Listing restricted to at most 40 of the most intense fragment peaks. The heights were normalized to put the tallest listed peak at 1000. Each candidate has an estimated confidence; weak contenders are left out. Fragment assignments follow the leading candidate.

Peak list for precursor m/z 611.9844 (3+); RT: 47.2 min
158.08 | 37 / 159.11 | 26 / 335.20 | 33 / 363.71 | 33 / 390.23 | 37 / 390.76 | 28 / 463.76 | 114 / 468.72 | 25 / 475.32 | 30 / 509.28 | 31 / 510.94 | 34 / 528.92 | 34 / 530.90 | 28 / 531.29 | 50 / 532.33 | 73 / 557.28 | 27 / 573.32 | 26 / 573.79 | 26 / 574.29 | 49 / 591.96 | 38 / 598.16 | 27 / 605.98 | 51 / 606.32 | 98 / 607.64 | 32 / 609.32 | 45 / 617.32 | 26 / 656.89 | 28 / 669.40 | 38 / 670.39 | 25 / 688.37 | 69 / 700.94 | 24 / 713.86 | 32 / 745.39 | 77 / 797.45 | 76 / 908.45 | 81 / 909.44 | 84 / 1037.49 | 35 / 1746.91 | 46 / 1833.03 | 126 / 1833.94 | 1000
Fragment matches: y5 = 617.32 | y6 = 688.37 | y7 = 745.39 | y8 = 908.45 | y9 = 1037.49 | b2 = 475.32 | b3 = 532.33 | b4 = 669.40 | b4^2+ = 335.20 | b5^2+ = 363.71 | b6 = 797.45 | b7^2+ = 463.76 | b9^2+ = 573.79 | b10^2+ = 609.32 | b6-H2O^2+ = 390.23 | precursor-H2O^3+ = 605.98 | precursor-NH3^3+ = 606.32 | precursor = 1833.94
Ranked matches:
- [iTRAQ8plex]-IGGHGAEYGAEALER [very strong, 99%]
Modified residues: an iTRAQ 8-plex tag on the N-terminus | Molecular formula: C72[13C]7H124N23[15N]O26 | Monoisotopic mass: 1832.9324 Da | Precursor mass error: -0.5 ppm | Matched intensity: 69% | Order taken from the database: I1-G2, E11-R15

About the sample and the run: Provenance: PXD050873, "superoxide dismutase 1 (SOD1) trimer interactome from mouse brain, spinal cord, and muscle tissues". Organism: Mus musculus. Proteins were subjected to digestion with trypsin. Tandem mass spectra were obtained on 5800 TOF/TOF.